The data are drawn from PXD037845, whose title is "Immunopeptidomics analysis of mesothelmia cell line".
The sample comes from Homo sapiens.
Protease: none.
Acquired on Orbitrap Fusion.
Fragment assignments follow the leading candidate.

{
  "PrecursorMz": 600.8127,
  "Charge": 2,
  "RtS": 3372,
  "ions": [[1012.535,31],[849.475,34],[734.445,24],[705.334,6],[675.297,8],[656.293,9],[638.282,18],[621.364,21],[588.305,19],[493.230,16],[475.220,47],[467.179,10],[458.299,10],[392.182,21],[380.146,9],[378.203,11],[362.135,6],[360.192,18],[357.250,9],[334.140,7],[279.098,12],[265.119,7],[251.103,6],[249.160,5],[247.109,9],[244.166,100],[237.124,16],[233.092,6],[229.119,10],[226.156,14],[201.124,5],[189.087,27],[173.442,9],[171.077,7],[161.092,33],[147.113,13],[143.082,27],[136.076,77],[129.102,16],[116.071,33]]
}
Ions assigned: y1 +K at 147.11, y2 +P at 244.17, y3 +I at 357.25, y4 +T at 458.30, y5 +Y at 621.36, y6 +L at 734.45, y7 +D at 849.48, y8 +Y at 1012.54, b2 +ST at 189.09, b4 +YD at 467.18, y1-H2O at 129.10, y2-H2O at 226.16, b2-H2O at 171.08, b3-H2O at 334.14, a2 at 161.09, int DL-CO at 201.12, int DL at 229.12, int TY-CO at 237.12, int TY-H2O at 247.11, int YD-CO at 251.10, int TY at 265.12, int YD at 279.10, int LYT-H2O at 360.19, int TYD-H2O at 362.14, int LYT at 378.20, int TYD at 380.15, int YDL at 392.18, int TYDL at 493.23, imm(Y) at 136.08
Assignment: STYDLYTIPK
Estimated confidence: 99%
Modifications: none
Chemical formula: C56H85N11O18
Intensity explained: 76%
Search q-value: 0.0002
From protein: Coatomer subunit alpha (COPA, P53621)